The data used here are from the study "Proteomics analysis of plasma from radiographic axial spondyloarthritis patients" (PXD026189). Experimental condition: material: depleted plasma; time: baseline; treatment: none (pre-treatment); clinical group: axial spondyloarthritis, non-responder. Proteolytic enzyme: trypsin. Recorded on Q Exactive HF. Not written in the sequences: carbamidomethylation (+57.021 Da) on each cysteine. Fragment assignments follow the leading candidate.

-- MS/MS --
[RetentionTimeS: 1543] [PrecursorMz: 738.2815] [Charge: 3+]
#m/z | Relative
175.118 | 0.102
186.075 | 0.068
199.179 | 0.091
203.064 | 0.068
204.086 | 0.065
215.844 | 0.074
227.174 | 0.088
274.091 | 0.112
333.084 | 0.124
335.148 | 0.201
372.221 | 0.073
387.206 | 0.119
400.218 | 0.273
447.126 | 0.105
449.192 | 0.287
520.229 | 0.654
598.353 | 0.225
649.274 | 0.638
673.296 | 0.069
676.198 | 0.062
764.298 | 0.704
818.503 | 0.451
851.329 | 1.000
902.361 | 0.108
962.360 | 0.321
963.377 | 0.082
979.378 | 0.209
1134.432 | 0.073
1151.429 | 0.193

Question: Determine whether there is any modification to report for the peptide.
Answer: No, none to report.

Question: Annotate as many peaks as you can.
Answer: 175.118 (y1), 199.179 (a2), 203.064 (int SD), 227.174 (b2), 333.084 (int DCG), 335.148 (y2), 387.206 (b3), 447.126 (int CNGD), 449.192 (y3), 520.229 (y4), 649.274 (y5), 673.296 (b6), 764.298 (y6), 851.329 (y7), 902.361 (b8), 962.360 (y8-NH3), 979.378 (y8), 1151.429 (y10)

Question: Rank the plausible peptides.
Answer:
- LLCNGDNDCGDQSDEANCR - very strong

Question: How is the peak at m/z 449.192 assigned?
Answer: At m/z 449.192: y3, corresponding to the last 3 residues (NCR), charge 1+.

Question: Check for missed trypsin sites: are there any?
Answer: No site was missed.

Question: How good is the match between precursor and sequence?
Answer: The calculated m/z is 738.2811, so the error is +0.5 ppm.